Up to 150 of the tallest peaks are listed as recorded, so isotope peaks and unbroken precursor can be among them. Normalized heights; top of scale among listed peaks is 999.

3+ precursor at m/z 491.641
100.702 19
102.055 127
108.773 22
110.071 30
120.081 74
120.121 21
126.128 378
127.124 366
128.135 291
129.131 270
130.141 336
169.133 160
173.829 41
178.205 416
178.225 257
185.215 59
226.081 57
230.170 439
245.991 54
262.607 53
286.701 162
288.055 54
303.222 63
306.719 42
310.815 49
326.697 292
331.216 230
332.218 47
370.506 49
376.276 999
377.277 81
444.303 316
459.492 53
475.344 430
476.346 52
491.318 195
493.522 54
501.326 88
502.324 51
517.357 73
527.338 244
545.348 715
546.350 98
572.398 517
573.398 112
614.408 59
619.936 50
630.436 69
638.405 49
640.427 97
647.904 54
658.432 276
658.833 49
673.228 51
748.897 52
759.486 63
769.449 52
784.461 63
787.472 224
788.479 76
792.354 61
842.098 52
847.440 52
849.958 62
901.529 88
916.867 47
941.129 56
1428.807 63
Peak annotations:
y1+ +K[TMT6plex] 376.276
y2+ +V 475.344
y3+ +P 572.398
y3++ 286.701
b1+ +[TMT6plex]-T 331.216
b2+ +L 444.303
b3+ +T 545.348
b4+ +L 658.432
b5+ +E 787.472
b6+ +N 901.529
b3-H2O+ 527.338
b4-H2O+ 640.427
a1+ 303.222
a3+ 517.357
a4+ 630.436
a5+ 759.486
imm E 102.055
tag ion 230.170
tag reporter 126.128
tag reporter 127.124
tag reporter 128.135
tag reporter 129.131
tag reporter 130.141
b1+ iso1 332.218
y1+ iso1 377.277
y2+ iso1 476.346
b3+ iso1 546.350
y3+ iso1 573.398
b5+ iso1 788.479
Top hit: [TMT6plex]-TLTLENPVK[TMT6plex] 99%
Chemical formula: C61[13C]8H119N13[15N]2O19 | Calculated mass: 1471.9016 Da | Protein: Titin (Ttn, A2ASS6) | Location: 15255-15263 | Observed mass: 1471.901 Da | Cleavage: one end was not made by the enzyme | Order not shown by the fragments: none

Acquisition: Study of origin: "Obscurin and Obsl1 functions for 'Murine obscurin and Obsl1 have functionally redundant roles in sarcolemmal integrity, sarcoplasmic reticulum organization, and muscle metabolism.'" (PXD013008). The sample was prepared from Mus musculus. The protein sample was treated with trypsin for digestion. Mass spectrometer: LTQ Orbitrap Elite. Fragmentation method: HCD.